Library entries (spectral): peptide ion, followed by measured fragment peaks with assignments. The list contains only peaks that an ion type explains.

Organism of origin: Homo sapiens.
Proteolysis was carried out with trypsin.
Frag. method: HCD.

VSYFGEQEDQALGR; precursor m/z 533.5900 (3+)
120.082 , 45 imm F; 136.076 , 79 imm Y;
158.093 , 8 y1-NH3; 159.113 , 16 a2;
175.120 , 26 y1; 187.072 , 17 internal GE;
187.108 , 14 b2; 205.098 , 8 internal FG;
215.115 , 14 y2-NH3; 223.109 , 15 internal SY-CO;
232.142 , 68 y2; 240.099 , 36 internal EQ-H2O;
244.094 , 13 internal DQ; 251.104 , 11 internal SY;
258.110 , 24 internal EQ; 283.145 , 26 internal YF-CO;
311.140 , 10 internal YF; 315.132 , 13 internal GEQ;
328.200 , 14 y3-NH3; 332.162 , 42 b3-H2O;
334.141 , 12 internal FGE; 345.226 , 67 y3;
350.172 , 16 b3; 355.127 , 11 internal QED-H2O;
373.137 , 10 internal QED; 416.263 , 100 y4;
449.725 , 13 y8-H2O++; 527.297 , 39 y5-NH3;
544.323 , 63 y5; 659.350 , 65 y6;
770.384 , 11 y7-H2O; 788.393 , 39 y7;
899.428 , 9 y8-NH3; 916.453 , 10 y8;
1102.519 , 15 y10
ID confidence: confident

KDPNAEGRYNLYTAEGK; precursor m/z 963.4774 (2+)
129.103 , 6 y1-H2O; 186.124 , 1 y2-H2O;
204.135 , 9 y2; 226.120 , 2 b2-H2O;
244.130 , 2 b2; 315.168 , 2 y3-H2O;
333.178 , 3 y3; 404.216 , 6 y4;
505.265 , 6 y5; 668.327 , 3 y6;
788.380 , 3 b14-H2O++; 797.391 , 2 b14++;
841.914 , 73 y15++; 842.416 , 100 y15++ isotope;
861.909 , 14 b15++; 890.430 , 2 b16++;
890.920 , 3 y16-NH3++; 899.427 , 6 y16++;
899.930 , 10 y16++ isotope; 954.466 , 9 prec-H2O++;
954.972 , 15 prec-NH3++; 1271.632 , 2 y11;
1421.675 , 2 b12; 1682.837 , 2 y15;
1722.807 , 2 b15
ID confidence: confident

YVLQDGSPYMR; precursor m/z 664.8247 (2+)
136.077 , 100 imm Y; 175.121 , 19 y1;
216.100 , 3 internal QD-CO; 235.147 , 97 a2;
242.152 , 17 internal LQ; 244.094 , 6 internal QD;
263.142 , 68 b2; 306.162 , 4 y2;
376.225 , 6 b3; 549.255 , 5 y4-NH3;
566.284 , 31 y4; 710.336 , 47 y6;
825.365 , 72 y7; 935.418 , 6 y8-H2O;
936.401 , 18 y8-NH3; 953.423 , 43 y8;
1066.513 , 61 y9; 1165.578 , 5 y10
ID confidence: confident